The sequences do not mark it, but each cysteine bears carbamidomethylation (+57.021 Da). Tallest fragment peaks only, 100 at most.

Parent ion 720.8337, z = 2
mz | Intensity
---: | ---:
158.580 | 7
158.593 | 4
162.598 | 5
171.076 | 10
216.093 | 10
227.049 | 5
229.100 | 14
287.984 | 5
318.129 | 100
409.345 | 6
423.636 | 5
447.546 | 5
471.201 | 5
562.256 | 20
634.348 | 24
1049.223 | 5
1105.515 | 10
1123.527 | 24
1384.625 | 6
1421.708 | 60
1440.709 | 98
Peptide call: TESEWENSFALK [uncertain, 60%]; or none of these [uncertain, 40%]
Assigned peaks:
m/z 1123.527: y9
m/z 318.129: b3
m/z 1105.515: y9-H2O

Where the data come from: Sample: Homo sapiens. Experimental condition: strain: HCT116; material: cells; treatment: DSP crosslinking; extract: immunoprecipitation, on-bead tryptic digest. The proteins had been digested by trypsin. Instrument used: Q Exactive Plus. Where isotope peaks gave a fragment's charge, it was converted to its singly charged m/z.